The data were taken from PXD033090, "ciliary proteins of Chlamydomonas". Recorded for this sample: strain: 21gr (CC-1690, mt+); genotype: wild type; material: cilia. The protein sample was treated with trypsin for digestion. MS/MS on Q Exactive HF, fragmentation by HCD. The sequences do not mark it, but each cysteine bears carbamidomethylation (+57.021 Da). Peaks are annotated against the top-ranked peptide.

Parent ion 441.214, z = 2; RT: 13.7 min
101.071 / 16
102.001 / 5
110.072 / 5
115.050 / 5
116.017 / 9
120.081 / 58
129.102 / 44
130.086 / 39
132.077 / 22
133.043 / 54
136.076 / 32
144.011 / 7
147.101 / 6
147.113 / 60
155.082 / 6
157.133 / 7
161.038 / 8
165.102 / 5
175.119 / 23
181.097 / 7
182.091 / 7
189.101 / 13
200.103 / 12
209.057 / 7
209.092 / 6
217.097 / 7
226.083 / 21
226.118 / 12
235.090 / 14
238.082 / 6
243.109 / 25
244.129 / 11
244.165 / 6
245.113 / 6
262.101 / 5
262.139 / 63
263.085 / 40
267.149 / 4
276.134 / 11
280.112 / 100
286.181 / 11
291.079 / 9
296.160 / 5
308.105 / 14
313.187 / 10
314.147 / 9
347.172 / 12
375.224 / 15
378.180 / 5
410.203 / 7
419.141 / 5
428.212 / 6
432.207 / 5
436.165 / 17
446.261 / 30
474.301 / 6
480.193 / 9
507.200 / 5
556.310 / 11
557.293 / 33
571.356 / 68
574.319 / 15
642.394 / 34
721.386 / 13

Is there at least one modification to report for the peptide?
None to report.

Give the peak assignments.
101.071 = imm Q | 120.081 = imm F | 129.102 = y1-H2O | 130.086 = y1-NH3 | 133.043 = a1 | 147.113 = y1 | 200.103 = int(QA) | 244.129 = y2-H2O | 245.113 = y2-NH3 | 262.139 = y2 | 276.134 = int(FQ) | 280.112 = a2 | 308.105 = b2 | 313.187 = int(QAI) | 347.172 = int(FQA) | 375.224 = y3 | 419.141 = b3-NH3 | 428.212 = int(QAID) | 432.207 = precursor-H2O^2+ | 436.165 = b3 | 446.261 = y4 | 507.200 = b4 | 556.310 = y5-H2O | 557.293 = y5-NH3 | 574.319 = y5 | 721.386 = y6

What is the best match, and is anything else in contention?
CFQAIDK
Reliability: near certain

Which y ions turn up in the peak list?
y1, y2, y3, y4, y5 and y6.

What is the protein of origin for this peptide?
PLD phosphodiesterase domain-containing protein (CHLRE_03g145127v5, A0A2K3DV97), residues 1481 to 1487.

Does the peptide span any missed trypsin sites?
The peptide contains none.